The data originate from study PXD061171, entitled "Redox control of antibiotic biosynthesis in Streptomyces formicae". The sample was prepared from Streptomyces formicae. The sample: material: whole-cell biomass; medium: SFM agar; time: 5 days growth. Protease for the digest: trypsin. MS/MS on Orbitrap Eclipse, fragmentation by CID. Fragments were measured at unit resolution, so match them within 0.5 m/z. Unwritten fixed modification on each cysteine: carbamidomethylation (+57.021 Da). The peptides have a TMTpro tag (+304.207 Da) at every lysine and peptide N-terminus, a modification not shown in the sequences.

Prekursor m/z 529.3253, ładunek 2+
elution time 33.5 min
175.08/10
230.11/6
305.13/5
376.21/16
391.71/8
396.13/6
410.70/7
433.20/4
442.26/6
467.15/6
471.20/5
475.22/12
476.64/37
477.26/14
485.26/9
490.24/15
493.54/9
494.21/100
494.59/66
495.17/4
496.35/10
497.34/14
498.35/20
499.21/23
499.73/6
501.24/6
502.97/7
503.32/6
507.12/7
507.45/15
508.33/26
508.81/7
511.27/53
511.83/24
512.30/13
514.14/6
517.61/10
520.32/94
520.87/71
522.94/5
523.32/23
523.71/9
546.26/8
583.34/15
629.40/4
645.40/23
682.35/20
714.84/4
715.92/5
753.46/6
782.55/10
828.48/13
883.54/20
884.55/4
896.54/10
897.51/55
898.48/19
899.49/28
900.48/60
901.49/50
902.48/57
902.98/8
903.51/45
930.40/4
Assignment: AVAVHTR (0.99)
Formula: C40[13C]7H81N13[15N]2O12; Explained intensity: 20%; Bonds covered: 6 of 6; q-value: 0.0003
Ion assignments: y1 at 175.08; b1 at 376.21; y3-17 at 396.13; b2 at 475.22; y4 at 512.30; p-18^2+ at 520.32; b3 at 546.26; y5 at 583.34; b4 at 645.40; y6 at 682.35; b5 at 782.55; b6 at 883.54; b6 M+1 at 884.55